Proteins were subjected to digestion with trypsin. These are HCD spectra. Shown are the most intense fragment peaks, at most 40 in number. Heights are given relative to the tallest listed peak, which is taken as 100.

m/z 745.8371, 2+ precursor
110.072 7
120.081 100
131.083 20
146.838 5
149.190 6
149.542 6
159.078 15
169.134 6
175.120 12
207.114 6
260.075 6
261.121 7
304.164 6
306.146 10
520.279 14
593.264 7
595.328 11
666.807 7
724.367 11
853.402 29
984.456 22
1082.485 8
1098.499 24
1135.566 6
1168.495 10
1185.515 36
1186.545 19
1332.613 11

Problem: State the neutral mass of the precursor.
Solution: The value is 1489.660 Da, the product of (m/z − 1.00728) and 2.

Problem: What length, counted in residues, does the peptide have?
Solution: 12 amino acid residues.

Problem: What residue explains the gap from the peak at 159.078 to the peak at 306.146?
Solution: The distance between the peaks is 147.068, which fits the residue mass of phenylalanine (F), 147.068.

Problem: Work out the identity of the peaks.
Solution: 120.081 immonium F; 131.083 a2; 159.078 b2; 175.120 y1; 304.164 y2; 306.146 b3; 593.264 y9++; 595.328 y4; 666.807 y10++; 724.367 y5; 853.402 y6; 984.456 y7; 1098.499 y8; 1168.495 y9-NH3; 1185.515 y9; 1332.613 y10

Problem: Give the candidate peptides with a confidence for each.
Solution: SAFSNMEEYKER (99%)